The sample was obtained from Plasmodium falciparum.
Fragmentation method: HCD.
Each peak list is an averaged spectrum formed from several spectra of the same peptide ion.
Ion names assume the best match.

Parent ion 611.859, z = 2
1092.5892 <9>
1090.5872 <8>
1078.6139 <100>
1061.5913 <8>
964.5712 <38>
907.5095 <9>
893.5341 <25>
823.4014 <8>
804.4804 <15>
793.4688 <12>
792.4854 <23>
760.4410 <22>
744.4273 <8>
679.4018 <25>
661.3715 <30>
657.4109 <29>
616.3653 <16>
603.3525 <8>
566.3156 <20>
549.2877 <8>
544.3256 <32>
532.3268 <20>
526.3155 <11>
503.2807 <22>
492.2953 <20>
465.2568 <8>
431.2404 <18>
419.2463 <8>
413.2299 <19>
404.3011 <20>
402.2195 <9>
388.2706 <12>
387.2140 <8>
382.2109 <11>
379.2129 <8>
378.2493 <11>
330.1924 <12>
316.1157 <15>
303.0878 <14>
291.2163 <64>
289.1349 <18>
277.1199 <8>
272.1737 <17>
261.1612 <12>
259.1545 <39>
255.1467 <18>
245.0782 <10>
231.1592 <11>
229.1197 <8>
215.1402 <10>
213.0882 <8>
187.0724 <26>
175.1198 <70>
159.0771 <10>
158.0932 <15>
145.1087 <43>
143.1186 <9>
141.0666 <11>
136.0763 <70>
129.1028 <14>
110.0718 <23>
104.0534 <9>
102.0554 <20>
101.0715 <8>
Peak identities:
y1 +R	175.12
y3 +LM	419.25
y4 +F	566.32
y5 +I	679.40
y6 +L	792.49
y7 +T	893.53
y8 +A	964.57
b1 +(itraq4)-N	259.15
b2 +A	330.19
b3 +T	431.24
b4 +L	544.33
b5 +I	657.41
b6 +F	804.48
y1-NH3	158.09
y2-NH3	289.13
y3-NH3	402.22
y4-NH3	549.29
b3-H2O	413.23
b4-H2O	526.32
a1	231.16
parent-NH3++	603.35
Imm-M	104.05
tag ion	145.11
Peptide call: (itraq4)-NATLIFLMR [0.99]
Modifications: an iTRAQ 4-plex tag on the N-terminus | Elemental formula: C53[13C]3H95N14[15N]O13S